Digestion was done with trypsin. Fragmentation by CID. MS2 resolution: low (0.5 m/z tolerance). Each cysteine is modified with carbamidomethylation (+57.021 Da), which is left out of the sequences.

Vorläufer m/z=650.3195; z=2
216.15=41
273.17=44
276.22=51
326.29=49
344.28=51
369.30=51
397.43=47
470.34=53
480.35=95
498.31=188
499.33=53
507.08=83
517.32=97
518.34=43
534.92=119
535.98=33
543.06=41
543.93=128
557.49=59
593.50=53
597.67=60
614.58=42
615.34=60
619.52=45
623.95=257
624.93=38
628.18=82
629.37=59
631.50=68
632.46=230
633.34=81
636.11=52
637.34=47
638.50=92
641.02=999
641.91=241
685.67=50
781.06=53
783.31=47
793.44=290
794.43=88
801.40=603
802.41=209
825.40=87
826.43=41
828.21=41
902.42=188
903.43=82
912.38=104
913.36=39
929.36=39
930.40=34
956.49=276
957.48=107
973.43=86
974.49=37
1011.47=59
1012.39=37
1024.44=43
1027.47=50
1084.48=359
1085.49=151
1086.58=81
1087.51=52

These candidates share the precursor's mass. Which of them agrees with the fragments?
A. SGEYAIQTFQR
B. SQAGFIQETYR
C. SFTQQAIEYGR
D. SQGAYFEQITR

D fits best. How many b and y ions does each candidate match? 0 for A, 6 for B, 1 for C and 14 for D.

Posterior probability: 0.99
Peaks accounted for: 216.15 [b2], 273.17 [b3], 276.22 [y2], 326.29 [b4-H2O], 344.28 [b4], 507.08 [b5], 517.32 [y4], 518.34 [y4 iso1], 641.02 [parent-H2O++], 783.31 [b7], 793.44 [y6], 794.43 [y6 iso1], 956.49 [y7], 957.48 [y7 iso1], 1024.44 [b9], 1027.47 [y8], 1084.48 [y9], 1085.49 [y9 iso1]